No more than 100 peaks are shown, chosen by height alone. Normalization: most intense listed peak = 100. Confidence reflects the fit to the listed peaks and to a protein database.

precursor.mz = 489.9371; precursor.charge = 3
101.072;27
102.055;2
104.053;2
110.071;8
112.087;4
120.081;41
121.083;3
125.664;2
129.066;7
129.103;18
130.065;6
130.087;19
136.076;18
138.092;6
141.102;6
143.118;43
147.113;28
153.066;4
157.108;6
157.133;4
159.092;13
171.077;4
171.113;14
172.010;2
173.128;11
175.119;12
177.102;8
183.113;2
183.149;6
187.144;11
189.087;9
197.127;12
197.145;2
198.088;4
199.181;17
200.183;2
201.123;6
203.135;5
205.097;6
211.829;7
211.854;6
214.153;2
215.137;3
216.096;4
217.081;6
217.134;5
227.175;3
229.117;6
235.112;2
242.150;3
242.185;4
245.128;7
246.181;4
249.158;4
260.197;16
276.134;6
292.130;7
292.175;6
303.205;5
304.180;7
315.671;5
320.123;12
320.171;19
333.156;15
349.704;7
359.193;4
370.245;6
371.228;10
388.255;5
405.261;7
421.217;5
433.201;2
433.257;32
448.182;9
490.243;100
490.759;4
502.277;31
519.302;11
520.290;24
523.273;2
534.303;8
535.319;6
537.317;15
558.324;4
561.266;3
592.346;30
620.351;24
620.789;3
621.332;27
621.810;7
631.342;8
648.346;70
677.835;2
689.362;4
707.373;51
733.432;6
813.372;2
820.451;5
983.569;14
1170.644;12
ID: RYLSQIDGFQLK (99%)
Elemental formula: C67H106N18O19; Precursor error: +0.9 ppm; Intensity explained: 55%; Cleavages seen: 10 of 11; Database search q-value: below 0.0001; Source protein: Transcriptional regulatory protein MalR (malR, O05251); Species: Bacillus subtilis; Neutral mass: 1466.789 Da; Residues the ladder does not order: R1-Y2
Matched peaks: 101.072 imm(Q), 112.087 imm(R-NH3), 120.081 imm(F), 121.083 imm(F) 13C, 129.103 y1-H2O+, 130.087 y1-NH3+, 136.076 imm(Y), 147.113 y1+, 173.128 int(LS-CO), 177.102 int(GF-CO), 183.113 int(LS-H2O), 198.088 int(SQ-H2O), 201.123 int(LS), 205.097 int(GF), 214.153 int(QI-CO), 216.096 int(SQ), 217.134 b3++, 229.117 int(ID), 242.150 int(QI), 242.185 y2-H2O+, 260.197 y2+, 276.134 int(FQ), 292.175 a2+, 315.671 b5-H2O++, 320.123 int(DGF), 320.171 b2+, 333.156 int(GFQ), 370.245 y3-H2O+, 371.228 y3-NH3+, 388.255 y3+, 405.261 a3+, 433.257 b3+, 448.182 int(DGFQ), 502.277 b4-H2O+, 520.290 b4+, 535.319 y4+, 592.346 y5+, 620.351 a5+, 648.346 b5+, 689.362 y6-H2O+, 707.373 y6+, 820.451 y7+

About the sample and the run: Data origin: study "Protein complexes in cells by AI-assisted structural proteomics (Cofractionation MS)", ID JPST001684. Derived from Bacillus subtilis subsp. subtilis str. 168. Experimental condition: strain: 168. Proteolysis was carried out with trypsin. The instrument was Q Exactive.